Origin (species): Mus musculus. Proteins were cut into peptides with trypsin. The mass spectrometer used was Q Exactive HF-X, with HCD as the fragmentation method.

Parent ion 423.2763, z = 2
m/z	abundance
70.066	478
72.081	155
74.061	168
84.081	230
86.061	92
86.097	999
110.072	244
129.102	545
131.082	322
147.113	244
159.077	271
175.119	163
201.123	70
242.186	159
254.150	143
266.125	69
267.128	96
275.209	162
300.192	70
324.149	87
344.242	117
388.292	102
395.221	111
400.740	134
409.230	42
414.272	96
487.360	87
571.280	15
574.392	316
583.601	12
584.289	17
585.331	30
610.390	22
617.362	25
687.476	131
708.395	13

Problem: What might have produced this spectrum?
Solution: GTLSVLKK [0.99]

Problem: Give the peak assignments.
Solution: 72.081 [immonium V] | 74.061 [immonium T] | 84.081 [immonium K-NH3] | 86.097 [immonium L/I] | 129.102 [y1-H2O] | 131.082 [a2] | 147.113 [y1] | 159.077 [b2] | 201.123 [internal LS] | 242.186 [internal LK] | 254.150 [b3-H2O] | 275.209 [y2] | 300.192 [internal LSV] | 344.242 [y6++] | 388.292 [y3] | 414.272 [p-H2O++] | 487.360 [y4] | 574.392 [y5] | 687.476 [y6]

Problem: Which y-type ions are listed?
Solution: y1, y2, y3, y4, y5 and y6.

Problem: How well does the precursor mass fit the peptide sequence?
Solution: Referenced to the computed m/z of 423.2764, the error is -0.2 ppm.

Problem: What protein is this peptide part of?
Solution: LIM domain and actin-binding protein 1 (Lima1, Q9ERG0), residues 67 to 74.

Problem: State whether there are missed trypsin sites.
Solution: Yes, 1: after K7.